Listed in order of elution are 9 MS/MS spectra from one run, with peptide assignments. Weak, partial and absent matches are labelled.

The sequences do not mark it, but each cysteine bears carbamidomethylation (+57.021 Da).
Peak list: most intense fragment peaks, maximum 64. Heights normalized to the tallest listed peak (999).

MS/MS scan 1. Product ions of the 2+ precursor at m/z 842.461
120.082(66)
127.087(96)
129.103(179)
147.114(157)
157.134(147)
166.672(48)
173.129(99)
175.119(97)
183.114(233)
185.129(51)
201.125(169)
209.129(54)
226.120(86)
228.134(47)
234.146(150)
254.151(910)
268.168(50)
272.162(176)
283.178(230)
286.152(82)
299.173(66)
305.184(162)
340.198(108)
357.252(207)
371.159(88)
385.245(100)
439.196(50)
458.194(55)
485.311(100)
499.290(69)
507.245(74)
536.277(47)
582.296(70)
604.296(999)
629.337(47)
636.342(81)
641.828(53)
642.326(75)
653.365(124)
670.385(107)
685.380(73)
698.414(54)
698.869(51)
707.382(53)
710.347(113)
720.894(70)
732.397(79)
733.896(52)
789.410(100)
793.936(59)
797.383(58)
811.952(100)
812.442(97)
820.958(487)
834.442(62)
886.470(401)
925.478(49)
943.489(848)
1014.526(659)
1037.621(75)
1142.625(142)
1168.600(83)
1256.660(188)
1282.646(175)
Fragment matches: 147.114 y1; 234.146 y2; 305.184 y3; 507.245 y5; 604.296 y6; 732.397 y7; 789.410 y8; 886.470 y9; 943.489 y10; 1014.526 y11; 201.125 b2; 272.162 b3; 385.245 b4; 499.290 b5; 129.103 y1-H2O; 925.478 y10-H2O; 1168.600 y12-NH3; 1282.646 y13-NH3; 641.828 y13-NH3++; 183.114 b2-H2O; 254.151 b3-H2O; 653.365 b6-NH3; 173.129 a2; 357.252 a4; 157.134 internal-AI-CO; 185.129 internal-AI; 226.120 internal-AGP; 228.134 internal-IN; 283.178 internal-PGK; 286.152 internal-NK(+43.01); 299.173 internal-AIN; 340.198 internal-GPGK; 371.159 internal-PSDA; 458.194 internal-PSDAS; 582.296 internal-PGKPSD; 642.326 y13-NH3++ isotope
Ranking:
1) VTAINK(+43.01)AGPGKPSDASK - 0.95
Mods: carbamylation on K6
Matched intensity: 74%
From protein: Titin (TTN, Q8WZ42)
Precursor neutral mass: 1682.907 Da

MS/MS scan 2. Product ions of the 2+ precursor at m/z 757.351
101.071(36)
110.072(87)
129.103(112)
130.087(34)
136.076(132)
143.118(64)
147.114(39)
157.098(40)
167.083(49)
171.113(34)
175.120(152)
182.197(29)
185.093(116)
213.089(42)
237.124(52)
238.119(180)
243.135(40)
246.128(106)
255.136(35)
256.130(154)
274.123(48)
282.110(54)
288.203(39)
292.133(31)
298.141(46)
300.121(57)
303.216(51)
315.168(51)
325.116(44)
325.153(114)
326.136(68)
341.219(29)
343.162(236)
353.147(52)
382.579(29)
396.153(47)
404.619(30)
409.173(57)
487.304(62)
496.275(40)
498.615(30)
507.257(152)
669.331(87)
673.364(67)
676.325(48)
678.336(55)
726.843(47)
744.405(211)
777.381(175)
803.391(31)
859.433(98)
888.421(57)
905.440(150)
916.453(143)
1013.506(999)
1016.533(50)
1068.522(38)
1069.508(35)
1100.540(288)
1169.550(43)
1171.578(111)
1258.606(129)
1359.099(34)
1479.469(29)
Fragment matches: 175.120 y1; 288.203 y2; 487.304 y4; 673.364 y6; 744.405 y7; 859.433 y8; 916.453 y9; 1013.506 y10; 507.257 y10++; 1100.540 y11; 1171.578 y12; 1258.606 y13; 678.336 y14++; 669.331 y14-H2O++; 325.116 b3-H2O; 396.153 b4-H2O; 157.098 internal-PS-CO; 167.083 internal-PS-H2O; 185.093 internal-PS; 238.119 internal-PSA-H2O; 256.130 internal-PSA; 343.162 internal-PSAS; 101.071 imm(Q)
Ranking:
1) (+43.01)-DPSASPGDAGEQAIR - 0.99
Mods: carbamylation on the N-terminus
Matched intensity: 60%
From protein: Vinculin (VCL, P18206)
Precursor neutral mass: 1512.687 Da

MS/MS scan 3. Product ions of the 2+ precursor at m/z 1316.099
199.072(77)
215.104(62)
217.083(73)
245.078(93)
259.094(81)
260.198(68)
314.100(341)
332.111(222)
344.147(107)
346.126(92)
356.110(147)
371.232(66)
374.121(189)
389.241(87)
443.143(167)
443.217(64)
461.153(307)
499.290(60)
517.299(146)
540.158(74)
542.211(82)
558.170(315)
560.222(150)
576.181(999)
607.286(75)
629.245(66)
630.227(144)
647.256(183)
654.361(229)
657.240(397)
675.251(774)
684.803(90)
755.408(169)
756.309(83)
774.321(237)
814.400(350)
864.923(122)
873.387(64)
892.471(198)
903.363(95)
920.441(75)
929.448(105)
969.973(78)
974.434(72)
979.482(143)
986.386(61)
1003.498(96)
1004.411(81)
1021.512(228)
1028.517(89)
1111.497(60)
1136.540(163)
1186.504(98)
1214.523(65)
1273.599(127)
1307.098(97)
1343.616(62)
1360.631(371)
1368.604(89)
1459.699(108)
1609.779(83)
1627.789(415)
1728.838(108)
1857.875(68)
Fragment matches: 260.198 y2; 389.241 y3; 517.299 y4; 654.361 y5; 755.408 y6; 892.471 y7; 1021.512 y8; 1136.540 y9; 1273.599 y10; 1360.631 y11; 1459.699 y12; 1627.789 y14; 814.400 y14++; 1728.838 y15; 864.923 y15++; 1857.875 y16; 929.448 y16++; 1028.517 y18++; 332.111 b3; 461.153 b4; 576.181 b5; 675.251 b6; 774.321 b7; 903.363 b8; 1004.411 b9; 1186.504 b21++; 371.232 y3-H2O; 499.290 y4-H2O; 1003.498 y8-H2O; 1343.616 y11-NH3; 1609.779 y14-H2O; 920.441 y16-H2O++; 969.973 y17-H2O++; 314.100 b3-H2O; 443.143 b4-H2O; 558.170 b5-H2O; 657.240 b6-H2O; 756.309 b7-H2O; 647.256 a6; 1307.098 parent-H2O++; 199.072 internal-SE-H2O; 215.104 internal-DV; 217.083 internal-SE; 245.078 internal-ED; 259.094 internal-EE; 344.147 internal-EDV; 346.126 internal-SEE; 356.110 internal-EED-H2O; 374.121 internal-EED; 443.217 internal-EDVV; 607.286 internal-PAVSHD
Ranking:
1) DSEEDVVETPAVSHDEHTHQEIK - 0.99
Mods: none
Matched intensity: 89%
From protein: Lipoamide acyltransferase component of branched-chain alpha-keto acid dehydrogenase complex, mitochondrial (DBT, P11182)
Precursor neutral mass: 2630.183 Da

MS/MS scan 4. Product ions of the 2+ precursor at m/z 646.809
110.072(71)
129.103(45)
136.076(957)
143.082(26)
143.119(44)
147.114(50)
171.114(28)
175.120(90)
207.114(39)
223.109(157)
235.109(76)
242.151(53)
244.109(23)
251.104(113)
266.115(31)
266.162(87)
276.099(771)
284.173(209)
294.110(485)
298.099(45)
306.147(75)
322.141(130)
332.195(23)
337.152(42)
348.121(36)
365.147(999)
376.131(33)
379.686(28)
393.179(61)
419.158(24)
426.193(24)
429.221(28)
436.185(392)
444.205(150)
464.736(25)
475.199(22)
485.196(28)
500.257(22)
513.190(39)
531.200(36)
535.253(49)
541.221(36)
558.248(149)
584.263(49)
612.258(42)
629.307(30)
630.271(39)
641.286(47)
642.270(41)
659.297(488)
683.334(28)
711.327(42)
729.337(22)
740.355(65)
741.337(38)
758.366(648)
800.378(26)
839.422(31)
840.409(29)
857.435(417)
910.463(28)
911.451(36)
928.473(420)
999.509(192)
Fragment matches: 147.114 y1; 284.173 y2; 444.205 y3; 558.248 y4; 659.297 y5; 758.366 y6; 379.686 y6++; 857.435 y7; 429.221 y7++; 928.473 y8; 464.736 y8++; 999.509 y9; 500.257 y9++; 294.110 b2; 365.147 b3; 436.185 b4; 535.253 b5; 129.103 y1-H2O; 266.162 y2-H2O; 426.193 y3-H2O; 541.221 y4-NH3; 641.286 y5-H2O; 642.270 y5-NH3; 740.355 y6-H2O; 741.337 y6-NH3; 839.422 y7-H2O; 840.409 y7-NH3; 910.463 y8-H2O; 911.451 y8-NH3; 276.099 b2-H2O; 266.115 a2; 337.152 a3; 143.082 internal-AA; 143.119 internal-AV-CO; 171.114 internal-AV; 207.114 internal-YA-CO; 235.109 internal-YA; 242.151 internal-AAV; 298.099 internal-CH; 306.147 internal-YAA; 376.131 internal-TNC; 475.199 internal-VTNC; 513.190 internal-TNCH; 110.072 imm(H); 136.076 imm(Y)
Ranking:
1) (+43.01)-SYAAVVTNCHK - 0.99
Mods: carbamylation on the N-terminus
Matched intensity: 88%
From protein: Titin (TTN, Q8WZ42)
Precursor neutral mass: 1291.603 Da

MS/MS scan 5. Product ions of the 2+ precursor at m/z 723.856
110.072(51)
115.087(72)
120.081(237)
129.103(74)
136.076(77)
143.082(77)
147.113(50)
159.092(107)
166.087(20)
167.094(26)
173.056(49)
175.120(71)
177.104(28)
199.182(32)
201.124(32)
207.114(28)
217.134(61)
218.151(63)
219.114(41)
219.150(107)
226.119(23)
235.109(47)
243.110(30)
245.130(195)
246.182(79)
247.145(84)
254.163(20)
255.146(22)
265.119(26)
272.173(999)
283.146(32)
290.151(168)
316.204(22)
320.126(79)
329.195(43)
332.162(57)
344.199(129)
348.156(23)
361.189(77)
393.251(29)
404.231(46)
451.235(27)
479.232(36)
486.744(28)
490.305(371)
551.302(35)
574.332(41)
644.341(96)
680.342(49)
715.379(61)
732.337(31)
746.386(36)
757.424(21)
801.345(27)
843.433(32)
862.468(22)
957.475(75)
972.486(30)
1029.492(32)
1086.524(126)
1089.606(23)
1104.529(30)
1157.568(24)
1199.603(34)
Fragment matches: 175.120 y1; 272.173 y2; 644.341 y6; 715.379 y7; 843.433 y8; 957.475 y9; 1086.524 y10; 1157.568 y11; 143.082 b1; 290.151 b2; 361.189 b3; 732.337 b6; 254.163 y2-H2O; 255.146 y2-NH3; 115.087 a1; 201.124 internal-LS; 219.114 internal-FA; 243.110 internal-NQ; 348.156 internal-FAE; 120.081 imm(F)
Ranking:
1) (+43.01)-VFAENQAGLSDPR - 0.99
Mods: carbamylation on the N-terminus
Matched intensity: 48%
From protein: Titin (TTN, Q8WZ42)
Precursor neutral mass: 1445.697 Da

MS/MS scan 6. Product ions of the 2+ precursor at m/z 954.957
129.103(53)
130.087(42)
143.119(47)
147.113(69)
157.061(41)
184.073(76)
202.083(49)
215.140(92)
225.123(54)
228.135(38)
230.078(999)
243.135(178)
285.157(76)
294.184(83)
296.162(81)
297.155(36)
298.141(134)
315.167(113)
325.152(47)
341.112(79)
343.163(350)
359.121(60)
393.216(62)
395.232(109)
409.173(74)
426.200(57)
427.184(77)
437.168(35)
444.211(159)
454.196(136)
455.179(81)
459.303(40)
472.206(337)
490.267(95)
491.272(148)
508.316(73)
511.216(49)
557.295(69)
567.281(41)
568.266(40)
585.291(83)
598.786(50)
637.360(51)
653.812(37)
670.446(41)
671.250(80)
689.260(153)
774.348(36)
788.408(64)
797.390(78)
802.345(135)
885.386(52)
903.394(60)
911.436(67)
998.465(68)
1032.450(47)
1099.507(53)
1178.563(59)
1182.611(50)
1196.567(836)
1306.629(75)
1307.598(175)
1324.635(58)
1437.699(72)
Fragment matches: 147.113 y1; 294.184 y2; 395.232 y3; 508.316 y4; 637.360 y5; 797.390 y6; 1099.507 y9; 1196.567 y10; 598.786 y10++; 1324.635 y11; 1437.699 y12; 230.078 b2; 343.163 b3; 472.206 b4; 585.291 b5; 129.103 y1-H2O; 130.087 y1-NH3; 1178.563 y10-H2O; 1306.629 y11-H2O; 1307.598 y11-NH3; 653.812 y11-H2O++; 325.152 b3-H2O; 454.196 b4-H2O; 455.179 b4-NH3; 567.281 b5-H2O; 568.266 b5-NH3; 202.083 a2; 315.167 a3; 444.211 a4; 557.295 a5; 215.140 internal-IT; 225.123 internal-IE-H2O; 243.135 internal-IE; 689.260 internal-PTSNCE
Ranking:
1) NN(+0.98)IEIQPTSNCEITFK - 0.75
2) N(+0.98)NIEIQPTSNCEITFK - 0.25
From protein: Titin (TTN, Q8WZ42)
Precursor neutral mass: 1907.899 Da

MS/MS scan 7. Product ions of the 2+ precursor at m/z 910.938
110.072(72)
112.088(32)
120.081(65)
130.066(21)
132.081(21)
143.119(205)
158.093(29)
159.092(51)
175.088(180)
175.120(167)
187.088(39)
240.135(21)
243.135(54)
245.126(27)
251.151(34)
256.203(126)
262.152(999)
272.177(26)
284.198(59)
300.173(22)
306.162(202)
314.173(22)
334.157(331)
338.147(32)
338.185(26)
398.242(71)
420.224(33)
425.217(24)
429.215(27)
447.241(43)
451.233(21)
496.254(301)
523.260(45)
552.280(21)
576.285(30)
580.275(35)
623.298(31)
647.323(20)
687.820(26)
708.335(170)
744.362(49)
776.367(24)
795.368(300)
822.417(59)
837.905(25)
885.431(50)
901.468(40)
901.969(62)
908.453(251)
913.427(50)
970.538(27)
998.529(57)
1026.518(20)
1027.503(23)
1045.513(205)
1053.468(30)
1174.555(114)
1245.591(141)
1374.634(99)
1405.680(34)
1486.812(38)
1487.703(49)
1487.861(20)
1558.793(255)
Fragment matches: 175.120 y1; 338.185 y2; 425.217 y3; 496.254 y4; 708.335 y6; 795.368 y7; 908.453 y8; 1045.513 y9; 523.260 y9++; 1174.555 y10; 1245.591 y11; 623.298 y11++; 1374.634 y12; 687.820 y12++; 744.362 y13++; 334.157 b2; 447.241 b3; 576.285 b4; 647.323 b5; 776.367 b6; 913.427 b7; 1026.518 b8; 158.093 y1-NH3; 1027.503 y9-H2O; 306.162 a2; 885.431 a7; 243.135 internal-LQ(+0.98); 251.151 internal-HL; 272.177 internal-WL-CO; 300.173 internal-WL; 314.173 internal-LQ(+0.98)A; 338.147 internal-AEH; 429.215 internal-WLQ(+0.98); 451.233 internal-AEHL; 110.072 imm(H); 112.088 imm(R-NH3); 120.081 imm(F); 159.092 imm(W)
Ranking:
1) FWLQ(+0.98)AEHLSPDASYR - 0.99
Mods: deamidation on Q4
Matched intensity: 56%
From protein: Myomesin-2 (MYOM2, P54296)
Precursor neutral mass: 1819.861 Da

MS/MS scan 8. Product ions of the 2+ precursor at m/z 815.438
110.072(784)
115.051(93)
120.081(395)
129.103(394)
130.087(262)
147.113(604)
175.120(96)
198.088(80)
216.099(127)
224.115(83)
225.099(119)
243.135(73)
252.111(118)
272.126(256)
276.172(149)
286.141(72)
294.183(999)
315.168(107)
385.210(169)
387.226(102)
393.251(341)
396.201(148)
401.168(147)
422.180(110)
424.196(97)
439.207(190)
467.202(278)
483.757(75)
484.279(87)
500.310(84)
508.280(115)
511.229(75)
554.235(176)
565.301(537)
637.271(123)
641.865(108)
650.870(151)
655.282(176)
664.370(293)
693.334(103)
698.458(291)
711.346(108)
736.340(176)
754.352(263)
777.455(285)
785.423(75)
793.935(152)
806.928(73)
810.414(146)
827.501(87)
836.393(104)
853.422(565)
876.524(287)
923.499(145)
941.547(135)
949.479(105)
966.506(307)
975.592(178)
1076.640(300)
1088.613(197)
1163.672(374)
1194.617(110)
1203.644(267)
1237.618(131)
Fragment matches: 147.113 y1; 294.183 y2; 393.251 y3; 508.280 y4; 565.301 y5; 664.370 y6; 777.455 y7; 876.524 y8; 975.592 y9; 1076.640 y10; 1163.672 y11; 650.870 y12++; 115.051 b1; 216.099 b2; 467.202 b4; 554.235 b5; 655.282 b6; 754.352 b7; 853.422 b8; 966.506 b9; 483.757 b9++; 1237.618 b12; 129.103 y1-H2O; 130.087 y1-NH3; 276.172 y2-H2O; 641.865 y12-H2O++; 198.088 b2-H2O; 637.271 b6-H2O; 736.340 b7-H2O; 836.393 b8-NH3; 949.479 b9-NH3; 439.207 a4; 806.928 parent-NH3++; 224.115 internal-NH-CO; 225.099 internal-HS; 252.111 internal-NH; 272.126 internal-VGD; 385.210 internal-LVGD; 387.226 internal-STVV; 110.072 imm(H); 120.081 imm(F)
Ranking:
1) (+43.01)-ATNHSTVVLVGDVFK - 0.99
Mods: carbamylation on the N-terminus
Matched intensity: 78%
From protein: Myomesin-1 (MYOM1, P52179)
Precursor neutral mass: 1628.861 Da

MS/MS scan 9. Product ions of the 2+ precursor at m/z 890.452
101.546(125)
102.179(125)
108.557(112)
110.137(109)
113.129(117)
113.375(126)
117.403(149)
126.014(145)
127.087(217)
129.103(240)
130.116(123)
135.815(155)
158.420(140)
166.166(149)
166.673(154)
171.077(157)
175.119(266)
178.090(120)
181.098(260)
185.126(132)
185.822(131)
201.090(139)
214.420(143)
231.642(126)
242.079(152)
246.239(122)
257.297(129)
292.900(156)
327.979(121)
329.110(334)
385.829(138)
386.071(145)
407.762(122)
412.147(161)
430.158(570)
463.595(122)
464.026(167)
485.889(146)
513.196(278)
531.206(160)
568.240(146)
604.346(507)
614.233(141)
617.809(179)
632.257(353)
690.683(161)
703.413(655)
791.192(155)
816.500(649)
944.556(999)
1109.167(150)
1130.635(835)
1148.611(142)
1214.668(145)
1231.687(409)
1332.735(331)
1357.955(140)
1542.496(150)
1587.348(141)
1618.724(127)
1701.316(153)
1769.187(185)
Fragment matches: 175.119 y1; 604.346 y6; 703.413 y7; 816.500 y8; 944.556 y9; 1130.635 y10; 1231.687 y11; 1332.735 y12; 1214.668 y11-NH3; 242.079 b2-H2O; 329.110 b3-H2O; 430.158 b4-H2O; 531.206 b5-H2O; 632.257 b6-H2O
Ranking:
1) (+43.01)-DTSTTTWQIVSATVAR - 0.99
Mods: carbamylation on the N-terminus
Matched intensity: 47%
From protein: Titin (TTN, Q8WZ42)
Precursor neutral mass: 1778.889 Da

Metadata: The sample was obtained from Homo sapiens. Sample conditions: clinical group: histologically normal; time: adult; material: heart; extract: basic reversed-phase peptide fractionation; method: basic reversed-phase fractionation, LTQ Orbitrap Velos; fraction: 18. Digest: trypsin. The spectra were recorded with HCD fragmentation.